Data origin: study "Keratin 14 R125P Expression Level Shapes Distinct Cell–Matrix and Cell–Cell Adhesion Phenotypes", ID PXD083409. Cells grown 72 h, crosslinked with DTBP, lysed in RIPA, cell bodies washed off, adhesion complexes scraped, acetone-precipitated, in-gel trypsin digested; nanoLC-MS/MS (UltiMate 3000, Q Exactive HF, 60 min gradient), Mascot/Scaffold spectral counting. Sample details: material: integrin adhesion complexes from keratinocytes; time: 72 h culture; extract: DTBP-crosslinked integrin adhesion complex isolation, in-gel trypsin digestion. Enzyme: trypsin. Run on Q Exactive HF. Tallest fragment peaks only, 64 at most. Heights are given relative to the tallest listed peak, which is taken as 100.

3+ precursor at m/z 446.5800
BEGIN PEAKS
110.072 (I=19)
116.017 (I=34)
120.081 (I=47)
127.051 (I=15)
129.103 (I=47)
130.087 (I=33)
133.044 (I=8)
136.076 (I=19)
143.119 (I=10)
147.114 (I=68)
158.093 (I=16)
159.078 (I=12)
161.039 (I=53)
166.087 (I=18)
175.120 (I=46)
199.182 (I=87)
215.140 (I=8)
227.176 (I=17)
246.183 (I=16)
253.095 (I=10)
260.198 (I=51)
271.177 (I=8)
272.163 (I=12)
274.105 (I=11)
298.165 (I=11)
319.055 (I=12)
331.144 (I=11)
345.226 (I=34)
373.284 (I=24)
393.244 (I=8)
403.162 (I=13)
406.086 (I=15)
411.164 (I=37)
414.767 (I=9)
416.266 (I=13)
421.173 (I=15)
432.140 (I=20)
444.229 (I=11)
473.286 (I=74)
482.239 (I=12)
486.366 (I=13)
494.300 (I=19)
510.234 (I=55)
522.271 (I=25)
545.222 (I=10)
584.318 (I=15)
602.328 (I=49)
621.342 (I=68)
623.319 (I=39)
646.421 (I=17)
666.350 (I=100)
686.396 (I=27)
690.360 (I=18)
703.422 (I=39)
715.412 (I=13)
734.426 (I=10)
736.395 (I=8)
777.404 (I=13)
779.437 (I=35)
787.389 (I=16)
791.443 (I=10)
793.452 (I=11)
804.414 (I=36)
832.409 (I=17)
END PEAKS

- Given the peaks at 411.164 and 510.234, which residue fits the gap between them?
  The residue matching the gap of 99.070 is valine (V), residue mass 99.068.

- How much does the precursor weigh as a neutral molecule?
  1336.718 Da, which is the difference m/z − 1.00728 multiplied by 3.

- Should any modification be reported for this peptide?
  Nope.

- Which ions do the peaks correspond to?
  immonium H (110.07); y1-NH3 (158.09); b2 (159.08); y1 (175.12); y2-NH3 (271.18); y3 (345.23); b4 (411.16); y4 (416.27); y5 (473.29); a5 (482.24); b5 (510.23); y6-H2O (584.32); y6 (602.33); b6 (623.32); y7 (715.41)

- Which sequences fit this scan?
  {"SAHDVILEGAGLR": 0.99}